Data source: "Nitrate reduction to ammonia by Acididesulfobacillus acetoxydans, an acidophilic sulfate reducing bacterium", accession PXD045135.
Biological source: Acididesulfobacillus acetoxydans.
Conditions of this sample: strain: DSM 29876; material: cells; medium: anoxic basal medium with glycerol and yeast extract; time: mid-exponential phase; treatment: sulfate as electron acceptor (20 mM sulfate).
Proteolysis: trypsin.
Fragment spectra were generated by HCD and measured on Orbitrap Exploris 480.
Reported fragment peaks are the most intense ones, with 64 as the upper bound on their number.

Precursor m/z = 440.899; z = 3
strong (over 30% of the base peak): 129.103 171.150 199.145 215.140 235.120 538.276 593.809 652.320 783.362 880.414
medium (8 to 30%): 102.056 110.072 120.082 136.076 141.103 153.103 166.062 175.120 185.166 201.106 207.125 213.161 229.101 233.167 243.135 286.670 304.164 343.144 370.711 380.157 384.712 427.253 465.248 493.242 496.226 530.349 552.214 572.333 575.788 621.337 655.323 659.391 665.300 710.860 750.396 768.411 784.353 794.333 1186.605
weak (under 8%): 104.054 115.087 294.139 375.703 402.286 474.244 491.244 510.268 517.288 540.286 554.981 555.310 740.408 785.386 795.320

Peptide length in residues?
11 residues in total.

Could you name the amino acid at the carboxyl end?
Arginine, R.

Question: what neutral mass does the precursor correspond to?
Computed: 1319.675 Da. Method: (m/z − 1.00728) × 3.

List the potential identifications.
VVLEPMNPHER
Chance of being right: 99%

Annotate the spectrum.
immonium E: 102.056
immonium M: 104.054
immonium H: 110.072
a2: 171.150
y1: 175.120
b2: 199.145
y2: 304.164
internal-PMN: 343.144
y8-H2O^2: 496.226
y4: 538.276
y5: 652.320
y6: 783.362
y7: 880.414